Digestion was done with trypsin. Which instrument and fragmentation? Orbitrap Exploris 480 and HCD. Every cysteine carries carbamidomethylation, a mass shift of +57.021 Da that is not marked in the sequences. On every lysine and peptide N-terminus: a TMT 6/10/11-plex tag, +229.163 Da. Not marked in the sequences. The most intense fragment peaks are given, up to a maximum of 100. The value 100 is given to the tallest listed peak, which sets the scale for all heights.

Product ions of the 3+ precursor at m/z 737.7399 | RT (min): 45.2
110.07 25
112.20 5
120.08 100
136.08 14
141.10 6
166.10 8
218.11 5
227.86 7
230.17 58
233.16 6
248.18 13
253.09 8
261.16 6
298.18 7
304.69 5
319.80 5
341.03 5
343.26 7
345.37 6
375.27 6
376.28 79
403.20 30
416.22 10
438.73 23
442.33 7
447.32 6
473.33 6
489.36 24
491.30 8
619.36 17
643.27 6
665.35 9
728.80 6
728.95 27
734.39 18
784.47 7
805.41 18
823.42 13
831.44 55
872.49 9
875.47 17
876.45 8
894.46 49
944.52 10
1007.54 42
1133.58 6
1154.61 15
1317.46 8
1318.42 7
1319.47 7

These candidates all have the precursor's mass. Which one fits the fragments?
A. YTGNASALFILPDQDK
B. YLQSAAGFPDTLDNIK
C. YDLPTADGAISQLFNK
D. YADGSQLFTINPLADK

A. Count of matched b and y ions: 12 for A, 2 for B, 2 for C and 2 for D.

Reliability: 0.99
Matched peaks:
120.08	F immonium
136.08	Y immonium
230.17	cleaved tag
233.16	LF-CO internal
261.16	LF internal
376.28	y1
416.22	y5 2+
491.30	y2
619.36	y3
665.35	b4
734.39	y4
805.41	b6-H2O
823.42	b6
831.44	y5
876.45	b7-H2O
894.46	b7
944.52	y6
1007.54	b8
1154.61	b9